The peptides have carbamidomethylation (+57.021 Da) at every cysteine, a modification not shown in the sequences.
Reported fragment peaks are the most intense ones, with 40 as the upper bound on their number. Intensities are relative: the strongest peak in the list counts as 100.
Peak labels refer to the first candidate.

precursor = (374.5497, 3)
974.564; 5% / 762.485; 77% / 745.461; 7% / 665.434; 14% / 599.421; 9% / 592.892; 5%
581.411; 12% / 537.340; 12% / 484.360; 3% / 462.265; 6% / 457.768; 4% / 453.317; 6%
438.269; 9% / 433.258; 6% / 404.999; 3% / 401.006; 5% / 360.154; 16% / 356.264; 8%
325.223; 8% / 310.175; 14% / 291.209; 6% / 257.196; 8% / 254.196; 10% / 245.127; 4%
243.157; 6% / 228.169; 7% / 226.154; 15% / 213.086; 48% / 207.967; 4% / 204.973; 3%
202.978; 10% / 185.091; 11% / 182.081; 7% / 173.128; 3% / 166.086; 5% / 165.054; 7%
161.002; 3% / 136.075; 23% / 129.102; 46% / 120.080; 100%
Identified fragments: 120.080 = Imm-F; 762.485 = y6; 213.086 = internal-PD; 136.075 = Imm-Y; 360.154 = b3; 226.154 = internal-PK; 665.434 = y5; 310.175 = y2; 581.411 = internal-PKVKK; 537.340 = y4; 185.091 = internal-PD-CO; 438.269 = y3; 325.223 = internal-PKV; 356.264 = internal-KVK; 257.196 = internal-KK; 745.461 = y6-NH3; 228.169 = internal-KV; 182.081 = y1; 453.317 = internal-PKVK; 462.265 = b8-NH3^2; 974.564 = y8; 245.127 = b2; 484.360 = internal-KVKK
Interpretation: FPDPKVKKY (secure)
Chemical formula: C55H84N12O13 | Calculated monoisotopic mass: 1120.6281 Da | Precursor error: -0.7 ppm | Share of listed intensity explained: 76% | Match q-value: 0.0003 | From protein: F-box only protein 6 (FBXO6, Q9NRD1) | Measured neutral mass: 1120.627 Da

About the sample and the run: No digest: the peptides were measured without adding a protease. The data come from Orbitrap Fusion Lumos.